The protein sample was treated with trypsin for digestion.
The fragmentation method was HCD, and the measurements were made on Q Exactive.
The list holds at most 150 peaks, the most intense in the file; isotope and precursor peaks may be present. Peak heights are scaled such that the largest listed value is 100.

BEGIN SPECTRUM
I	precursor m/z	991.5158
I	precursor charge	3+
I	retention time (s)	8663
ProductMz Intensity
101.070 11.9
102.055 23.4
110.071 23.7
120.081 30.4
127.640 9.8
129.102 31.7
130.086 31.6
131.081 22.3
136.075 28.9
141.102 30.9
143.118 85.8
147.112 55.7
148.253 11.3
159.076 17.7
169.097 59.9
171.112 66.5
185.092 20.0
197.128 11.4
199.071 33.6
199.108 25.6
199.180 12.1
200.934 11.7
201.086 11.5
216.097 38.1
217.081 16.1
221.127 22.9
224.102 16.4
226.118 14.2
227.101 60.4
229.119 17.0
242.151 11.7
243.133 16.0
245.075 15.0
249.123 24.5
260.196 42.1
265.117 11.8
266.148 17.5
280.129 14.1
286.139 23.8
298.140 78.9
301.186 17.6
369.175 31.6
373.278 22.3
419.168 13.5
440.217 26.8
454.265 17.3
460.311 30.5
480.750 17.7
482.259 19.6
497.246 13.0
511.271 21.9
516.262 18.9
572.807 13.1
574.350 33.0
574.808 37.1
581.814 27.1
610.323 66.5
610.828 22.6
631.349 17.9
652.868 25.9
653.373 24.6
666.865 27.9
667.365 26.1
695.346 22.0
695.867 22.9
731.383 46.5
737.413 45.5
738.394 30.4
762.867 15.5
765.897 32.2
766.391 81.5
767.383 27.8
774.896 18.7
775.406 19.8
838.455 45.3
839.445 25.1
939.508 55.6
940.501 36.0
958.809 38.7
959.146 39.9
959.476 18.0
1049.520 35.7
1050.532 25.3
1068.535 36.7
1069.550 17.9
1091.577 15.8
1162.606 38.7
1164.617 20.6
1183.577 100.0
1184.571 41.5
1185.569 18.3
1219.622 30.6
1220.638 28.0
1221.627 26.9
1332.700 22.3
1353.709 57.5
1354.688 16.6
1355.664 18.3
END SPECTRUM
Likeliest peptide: APEALFHPSVLGLESAGIDETTYNSILK
Match confidence: 0.99
Elemental formula: C134H210N32O44; Monoisotopic mass: 2971.5179 Da; Precursor mass error: +2.6 ppm; Matched intensity: 69%; Measured neutral mass: 2971.526 Da
Labelled peaks:
- y10, 1183.577
- int LG-CO, 143.118
- b7, 766.391
- b3, 298.140
- int LG, 171.112
- b12 2+, 610.323
- int PE, 227.101
- b2, 169.097
- y1, 147.112
- y8, 939.508
- b14 2+, 731.383
- y6, 737.413
- y7, 838.455
- y2, 260.196
- y10 iso1, 1184.571
- b11, 1162.606
- int SAG, 216.097
- y9, 1068.535
- b10, 1049.520
- int ES-H2O, 199.071
- y5, 574.350
- b15-H2O 2+, 765.897
- y1-H2O, 129.102
- y1-NH3, 130.086
- b4, 369.175
- a2, 141.102
- b12, 1219.622
- y4, 460.311
- a7, 738.394
- immonium F, 120.081
- immonium Y, 136.075
- b13 2+, 666.865
- b11 2+, 581.814
- b13 2+ iso1, 667.365
- int PE-CO, 199.108
- b10 iso1, 1050.532
- int GID, 286.139
- immonium H, 110.071
- immonium E, 102.055
- b12 2+ iso1, 610.828
- int SA-CO, 131.081
- y3, 373.278
- int PEALFH, 695.346
- int PS, 185.092
- b5, 482.259
- b10-H2O 2+, 516.262
- b15 2+, 774.896
- y10 iso2, 1185.569
- int SA, 159.076
- a5, 454.265
- int ES, 217.081
- int LE, 243.133
- int DE, 245.075
- b3-H2O, 280.129
- b11-H2O 2+, 572.807
- int TY, 265.117
- int EA, 201.086